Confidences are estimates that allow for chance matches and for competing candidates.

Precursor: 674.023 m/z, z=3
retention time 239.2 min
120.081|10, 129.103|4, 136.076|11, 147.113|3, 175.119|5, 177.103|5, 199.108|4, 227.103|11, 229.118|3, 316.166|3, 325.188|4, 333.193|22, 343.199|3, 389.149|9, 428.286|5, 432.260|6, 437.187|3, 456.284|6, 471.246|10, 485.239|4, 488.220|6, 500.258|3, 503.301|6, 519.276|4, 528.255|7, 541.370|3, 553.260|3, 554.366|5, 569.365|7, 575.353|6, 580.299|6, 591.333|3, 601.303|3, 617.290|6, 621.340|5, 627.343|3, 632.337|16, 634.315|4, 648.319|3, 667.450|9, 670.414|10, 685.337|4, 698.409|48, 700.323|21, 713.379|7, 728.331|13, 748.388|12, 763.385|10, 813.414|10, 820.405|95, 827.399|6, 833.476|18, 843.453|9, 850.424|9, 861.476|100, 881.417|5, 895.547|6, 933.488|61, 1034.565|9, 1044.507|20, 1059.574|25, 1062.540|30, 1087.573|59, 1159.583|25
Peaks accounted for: y1-H2O 129.103; imm(Y) 136.076; y1 147.113; int PE-CO 199.108; int PE 227.103; int DI 229.118; y2-NH3 316.166; b3-H2O 325.188; y2 333.193; b3 343.199; int GMEA 389.149; a4 428.286; y3 432.260; b4 456.284; int DIIE 471.246; y4 503.301; a5 541.370; b5 569.365; y10(2+) 580.299; y5 632.337; a6 670.414; b6 698.409; y6 763.385; y7 820.405; a7 833.476; b7-H2O 843.453; b7 861.476; y8 933.488; y9-H2O 1044.507; a9 1059.574; y9 1062.540; b9 1087.573; y10 1159.583
Sequence: KVDIIEYPELGMEAVWK
Estimated confidence: confident, 99%
PTMs: none | Calculated mass: 2019.0387 Da | Matched intensity: 77% | Cleavages seen: 14 of 16 | Residues the ladder does not order: K1-D3
Apparently also in the isolation window: KQLLAILDANEIFYNEK, charge 3, m/z 674.70; its peaks: y4 553.260; b5 554.366; b6 667.450; y6 813.414

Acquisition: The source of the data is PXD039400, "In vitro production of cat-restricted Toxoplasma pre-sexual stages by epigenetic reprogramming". Species listed for the study: Homo sapiens and Toxoplasma gondii RH. Sample details: strain: RH AP2XII-1 mAID / AP2XI-2 mAID; material: infected human foreskin fibroblast cells; genotype: AP2XII-1 and AP2XI-2 conditional double knockdown (auxin-inducible degron); treatment: indole-3-acetic acid (AP2 depletion); time: 48 h; medium: DMEM with 10% fetal bovine serum. Proteins were proteolysed with trypsin. Instrument | Q Exactive HF.